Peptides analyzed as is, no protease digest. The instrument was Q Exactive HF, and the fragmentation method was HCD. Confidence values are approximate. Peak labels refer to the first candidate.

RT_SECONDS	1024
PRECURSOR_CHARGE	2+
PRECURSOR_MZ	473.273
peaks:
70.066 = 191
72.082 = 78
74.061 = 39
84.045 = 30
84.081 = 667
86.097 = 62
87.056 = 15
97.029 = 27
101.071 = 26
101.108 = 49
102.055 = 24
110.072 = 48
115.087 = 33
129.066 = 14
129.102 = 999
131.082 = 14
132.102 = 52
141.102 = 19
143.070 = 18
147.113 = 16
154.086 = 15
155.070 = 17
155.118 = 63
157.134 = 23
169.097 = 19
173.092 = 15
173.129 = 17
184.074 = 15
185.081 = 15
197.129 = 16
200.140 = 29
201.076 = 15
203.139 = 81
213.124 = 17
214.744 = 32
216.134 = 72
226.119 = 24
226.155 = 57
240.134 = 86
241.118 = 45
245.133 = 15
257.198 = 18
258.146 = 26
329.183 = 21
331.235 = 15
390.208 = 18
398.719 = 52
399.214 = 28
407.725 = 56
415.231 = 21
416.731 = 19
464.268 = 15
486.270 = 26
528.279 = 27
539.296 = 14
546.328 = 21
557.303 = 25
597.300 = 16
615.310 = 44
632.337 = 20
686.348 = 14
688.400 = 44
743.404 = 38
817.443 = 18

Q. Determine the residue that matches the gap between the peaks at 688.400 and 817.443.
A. Observed 129.043, residue mass 129.043, matched to glutamate (E).

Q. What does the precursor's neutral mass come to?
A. 944.531 Da, found by subtracting 1.00728 from the m/z and multiplying the difference by 2.

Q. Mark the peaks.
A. 132.102 y1 | 203.139 y2 | 331.235 y3 | 546.328 y6 | 688.400 y8 | 817.443 y9 | 258.146 b2 | 329.183 b3 | 528.279 b6 | 615.310 b7 | 743.404 b8 | 407.725 b9²⁺ | 240.134 b2-H2O | 241.118 b2-NH3 | 597.300 b7-H2O | 398.719 b9-H2O²⁺ | 399.214 b9-NH3²⁺ | 101.108 a1 | 464.268 prec-H2O²⁺ | 84.045 imm. E-H2O | 84.081 imm. K-NH3 | 86.097 imm. L/I | 102.055 imm. E

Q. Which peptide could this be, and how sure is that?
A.
#1 KEAAGASKAL (almost certain)

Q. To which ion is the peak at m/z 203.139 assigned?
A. What appears at m/z 203.139 is y2, namely the last 2 residues (AL), charge 1+.